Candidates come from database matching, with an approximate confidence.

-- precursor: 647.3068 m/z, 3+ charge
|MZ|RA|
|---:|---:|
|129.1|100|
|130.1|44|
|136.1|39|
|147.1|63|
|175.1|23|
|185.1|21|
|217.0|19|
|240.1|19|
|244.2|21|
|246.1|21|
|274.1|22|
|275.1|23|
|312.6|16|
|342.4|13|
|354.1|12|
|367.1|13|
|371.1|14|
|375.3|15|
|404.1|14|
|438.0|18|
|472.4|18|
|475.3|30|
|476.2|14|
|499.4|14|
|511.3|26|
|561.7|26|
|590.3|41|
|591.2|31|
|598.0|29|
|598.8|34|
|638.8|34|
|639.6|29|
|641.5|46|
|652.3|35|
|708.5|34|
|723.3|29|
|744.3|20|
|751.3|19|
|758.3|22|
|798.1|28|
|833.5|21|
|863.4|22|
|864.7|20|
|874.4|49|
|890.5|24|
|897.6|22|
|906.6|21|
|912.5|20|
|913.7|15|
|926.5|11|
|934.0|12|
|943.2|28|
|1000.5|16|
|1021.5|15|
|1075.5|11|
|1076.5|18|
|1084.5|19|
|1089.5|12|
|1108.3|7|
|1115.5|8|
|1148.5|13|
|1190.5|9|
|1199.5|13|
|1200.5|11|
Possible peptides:
1. SRGFGFVNYGNHEEAQK	0.99
Modified residues: none | Precursor mass error: +0.7 ppm | Cleavages seen: 10 of 16 | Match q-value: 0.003 | Precursor neutral mass: 1938.899 Da
Matched peaks: y1 at 147.1, y2 at 275.1, y4 at 475.3, y8 at 912.5, y9 at 1075.5, b2 at 244.2, b6 at 652.3, b7 at 751.3, b11 at 1199.5, b14 2+ at 798.1, b15 2+ at 833.5, b16 2+ at 897.6, b16 3+ at 598.8, y1-H2O at 129.1, y6-H2O or a7 at 723.3, p-H2O 3+ at 641.5, Y immonium at 136.1, b11 M+1 at 1200.5

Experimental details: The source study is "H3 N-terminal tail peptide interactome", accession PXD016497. Material from Xenopus laevis was analysed. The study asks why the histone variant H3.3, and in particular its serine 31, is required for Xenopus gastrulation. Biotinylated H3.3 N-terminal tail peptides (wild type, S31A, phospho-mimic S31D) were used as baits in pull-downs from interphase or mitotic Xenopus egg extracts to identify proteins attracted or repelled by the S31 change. Conditions of this sample: material: egg extract; extract: biotinylated H3.3 N-terminal tail peptide pull-down, streptavidin beads. Enzymatic digestion was performed using trypsin. Acquired on Orbitrap Fusion with HCD. Fragment masses are of low resolution, good to about 0.5 m/z.